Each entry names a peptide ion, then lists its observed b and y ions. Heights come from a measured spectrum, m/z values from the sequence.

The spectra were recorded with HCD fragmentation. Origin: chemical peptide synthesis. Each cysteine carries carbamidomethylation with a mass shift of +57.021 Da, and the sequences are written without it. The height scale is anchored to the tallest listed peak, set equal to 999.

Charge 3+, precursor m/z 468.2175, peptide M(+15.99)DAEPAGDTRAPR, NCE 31
175.12 20 y1
263.07 130 b2
272.17 20 y2
300.68 529 y5(2+)
334.11 90 b3
343.21 20 y3
386.71 30 y7(2+)
422.23 70 y8(2+)
463.15 20 b4
470.75 999 y9(2+)
535.27 210 y10(2+)
570.79 320 y11(2+)
600.36 30 y5
628.30 280 y12(2+)

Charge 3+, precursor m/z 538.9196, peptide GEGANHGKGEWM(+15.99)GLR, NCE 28
175.12 28 y1
187.07 250 b2
244.09 83 b3
339.67 28 y5(2+)
345.22 83 y3
469.21 83 b10(2+)
492.26 55 y4
525.26 139 y9(2+)
566.23 55 b6
593.79 166 y10(2+)
650.81 166 y11(2+)
678.34 83 y5
686.33 83 y12(2+)
714.84 999 y13(2+)
864.40 55 y7

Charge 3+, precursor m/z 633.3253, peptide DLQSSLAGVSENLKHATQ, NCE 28
147.08 130 y1
229.12 400 b2
248.12 100 y2
319.16 20 y3
357.18 200 b3
406.22 10 y7(2+)
444.21 70 b4
456.22 80 y4
470.75 10 y8(2+)
514.26 110 y9(2+)
563.80 50 y10(2+)
584.32 80 y5
592.31 410 y11(2+)
627.83 490 y12(2+)
684.37 250 y13(2+)
697.40 30 y6
727.88 320 y14(2+)
771.40 999 y15(2+)
811.44 50 y7
835.43 400 y16(2+)
940.48 30 y8
1027.52 150 y9
1126.59 20 y10
1183.61 60 y11
1254.64 20 y12

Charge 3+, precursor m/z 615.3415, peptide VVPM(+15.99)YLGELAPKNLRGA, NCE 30
199.14 333 b2
378.23 458 y7(2+)
413.75 83 y8(2+)
470.29 167 y9(2+)
530.30 125 y5
563.32 208 y11(2+)
619.86 167 y12(2+)
658.40 42 y6
701.40 583 y13(2+)
755.45 500 y7
774.91 250 y14(2+)
823.44 999 y15(2+)
826.49 167 y8
939.57 83 y9
1125.64 125 y11
1401.78 42 y13

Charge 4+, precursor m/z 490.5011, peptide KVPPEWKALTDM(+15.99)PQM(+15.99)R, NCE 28
175.12 60 y1
228.17 170 b2
274.14 460 y4(2+)
276.16 20 b5(2+)
322.15 110 y2
325.22 50 b3
347.65 80 y5(2+)
422.28 30 b4
422.57 10 b11(3+)
450.21 90 y3
468.77 30 b8(2+)
471.58 50 b12(3+)
512.23 30 y8(2+)
525.31 60 b9(2+)
545.59 30 y13(3+)
547.27 999 y4
551.32 70 b5
577.94 190 y14(3+)
611.80 20 y10(2+)
633.35 569 b11(2+)
694.30 10 y5
706.87 60 b12(2+)
737.40 30 b6
817.89 20 y13(2+)

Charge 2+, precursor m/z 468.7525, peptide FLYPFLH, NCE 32
156.08 979 y1
257.14 150 y4(2+)
261.16 569 b2
269.16 599 y2
338.68 70 y5(2+)
416.23 190 y3
424.22 10 b3
513.28 999 y4
521.28 210 b4
676.35 639 y5
789.43 60 y6

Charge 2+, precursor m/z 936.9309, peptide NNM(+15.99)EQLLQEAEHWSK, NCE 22
234.14 500 y2
420.22 749 y3
557.28 500 y4
633.23 500 b5
686.33 500 y5
746.31 500 b6
757.36 500 y6
822.89 749 y13(2+)
859.40 500 b7
879.91 500 y14(2+)
886.41 500 y7
1014.46 999 y8
1127.55 749 y9
1240.63 500 y10

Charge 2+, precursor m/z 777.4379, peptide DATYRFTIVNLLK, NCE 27
147.11 639 y1
187.07 50 b2
260.20 649 y2
288.12 50 b3
373.28 170 y3
428.20 30 b7(2+)
484.75 70 b8(2+)
487.32 280 y4
534.28 220 b9(2+)
552.35 20 y9(2+)
586.39 160 y5
591.30 669 b10(2+)
607.28 70 b5
647.84 500 b11(2+)
684.41 60 y11(2+)
699.48 50 y6
704.39 50 b12(2+)
719.92 999 y12(2+)
754.35 40 b6
800.52 30 y7
855.40 120 b7
947.59 70 y8
968.48 430 b8
1067.55 480 b9
1181.59 829 b10
1294.68 829 b11
1407.76 589 b12

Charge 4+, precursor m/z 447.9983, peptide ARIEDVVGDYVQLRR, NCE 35
175.12 240 y1
228.15 40 b2
286.68 20 y4(2+)
293.15 10 b5(2+)
336.22 50 y5(2+)
341.23 20 b3
417.75 589 y6(2+)
470.27 70 b4
475.26 80 y7(2+)
503.78 999 y8(2+)
553.31 360 y9(2+)
572.36 30 y4
585.30 939 b5
602.84 20 y10(2+)
671.43 10 y5
684.37 360 b6
783.44 10 b7